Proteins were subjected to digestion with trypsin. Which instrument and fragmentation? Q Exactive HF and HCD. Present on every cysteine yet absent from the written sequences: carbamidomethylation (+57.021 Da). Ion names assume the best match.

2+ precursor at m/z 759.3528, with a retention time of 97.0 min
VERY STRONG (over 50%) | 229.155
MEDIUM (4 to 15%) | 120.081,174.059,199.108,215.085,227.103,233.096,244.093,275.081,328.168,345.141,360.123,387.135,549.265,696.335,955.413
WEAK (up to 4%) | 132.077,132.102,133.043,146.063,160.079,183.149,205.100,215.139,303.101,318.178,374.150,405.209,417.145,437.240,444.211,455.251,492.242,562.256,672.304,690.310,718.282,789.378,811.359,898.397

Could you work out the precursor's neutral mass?
1516.691 Da, obtained as 2 × (m/z − 1.00728).

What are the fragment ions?
229.16: y(2)
227.10: PE internal
387.14: CPE internal
275.08: NC internal
244.09: DQ internal
215.09: b(2)-H2O
345.14: TDQ internal
233.10: b(2)
199.11: PE-CO internal
328.17: b(3)-H2O
205.10: a(2)
215.14: TI internal
133.04: Imm-C(cam)
455.25: y(4)
444.21: TDQV internal
690.31: b(6)
672.30: b(6)-H2O
437.24: y(4)-H2O
132.10: y(1)
374.15: VNC internal
562.26: b(5)
789.38: b(7)

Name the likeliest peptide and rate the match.
MTITDQVNCPEPL
Confidence in the match: 99%